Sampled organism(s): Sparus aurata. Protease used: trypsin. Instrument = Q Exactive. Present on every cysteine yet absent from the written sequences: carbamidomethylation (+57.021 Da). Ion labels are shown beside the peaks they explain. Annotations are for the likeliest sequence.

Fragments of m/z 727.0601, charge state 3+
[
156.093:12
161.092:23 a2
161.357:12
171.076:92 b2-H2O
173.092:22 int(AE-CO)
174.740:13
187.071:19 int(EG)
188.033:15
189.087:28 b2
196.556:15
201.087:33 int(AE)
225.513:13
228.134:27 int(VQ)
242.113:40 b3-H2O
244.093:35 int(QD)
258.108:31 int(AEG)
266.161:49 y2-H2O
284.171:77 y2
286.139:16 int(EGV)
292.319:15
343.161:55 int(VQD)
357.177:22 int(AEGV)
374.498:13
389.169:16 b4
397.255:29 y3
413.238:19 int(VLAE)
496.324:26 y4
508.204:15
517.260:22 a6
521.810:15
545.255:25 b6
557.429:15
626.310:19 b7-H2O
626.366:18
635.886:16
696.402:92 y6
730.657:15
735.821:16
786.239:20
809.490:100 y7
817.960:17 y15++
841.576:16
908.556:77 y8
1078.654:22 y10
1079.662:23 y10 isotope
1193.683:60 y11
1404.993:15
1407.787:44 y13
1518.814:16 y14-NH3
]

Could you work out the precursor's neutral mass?
With 1.00728 as the proton mass, (m/z − 1.00728) × 3 = 2178.158 Da.

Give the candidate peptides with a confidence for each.
TSAEGVVQDVDGLVLAEVLHK
Certainty: high
Next best: none close

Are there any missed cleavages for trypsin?
None.

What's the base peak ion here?
mz=809.490; ion=y7; description=the last 7 residues (LAEVLHK), charge 1+